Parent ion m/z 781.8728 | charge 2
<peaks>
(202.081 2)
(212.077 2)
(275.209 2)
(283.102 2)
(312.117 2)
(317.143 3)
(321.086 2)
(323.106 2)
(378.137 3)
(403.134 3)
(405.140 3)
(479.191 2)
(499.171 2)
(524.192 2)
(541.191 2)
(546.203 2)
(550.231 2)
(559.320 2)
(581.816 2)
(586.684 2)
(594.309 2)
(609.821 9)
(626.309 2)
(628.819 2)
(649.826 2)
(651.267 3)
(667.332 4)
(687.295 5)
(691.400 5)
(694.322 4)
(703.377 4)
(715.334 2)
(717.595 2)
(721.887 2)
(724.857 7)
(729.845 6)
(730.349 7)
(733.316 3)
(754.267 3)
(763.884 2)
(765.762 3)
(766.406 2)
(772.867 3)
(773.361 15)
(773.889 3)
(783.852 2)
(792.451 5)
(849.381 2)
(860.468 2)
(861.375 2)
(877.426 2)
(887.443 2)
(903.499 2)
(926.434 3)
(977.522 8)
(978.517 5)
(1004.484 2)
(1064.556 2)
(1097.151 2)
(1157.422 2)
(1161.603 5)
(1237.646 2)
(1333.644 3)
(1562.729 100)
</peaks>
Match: NDDGPSGQTSESLKK - 99%
Formula: C62H103N19O28
Mass error: +5.8 ppm
Share of listed intensity explained: 62%
Protein: SAFB-like transcription modulator (Sltm, Q8CH25)
Position in protein: 527-541
Organism: Mus musculus
Neutral mass: 1561.731 Da
Interpreted peaks: y2 275.209, y6 691.400, y7 792.451, y9 977.522, y10 1064.556, y11 1161.603, y12 2+ 609.821, y13 1333.644, y13 2+ 667.332, y14 2+ 724.857, b5 499.171, b8-NH3 754.267, b12-H2O 1157.422, a2 202.081, p-H2O 2+ 772.867, p-NH3 2+ 773.361, p 1562.729, int QTS 317.143, y9 M+1 978.517

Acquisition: This sample is of Mus musculus origin. Proteins interacting with YBX1 were immunoprecipitated from total lysate of mouse bone marrow myeloma cells using a YBX1 antibody and identified by mass spectrometry. Cell lysis, YBX1 immunoprecipitation, SDS-PAGE, in-gel reduction (DTT), alkylation (iodoacetamide) and trypsin digestion, peptide extraction with acetonitrile/formic acid; LC-MS/MS on Q Exactive HF. The protein sample was treated with trypsin for digestion. Precursors were fragmented using CID; instrument: Q Exactive HF.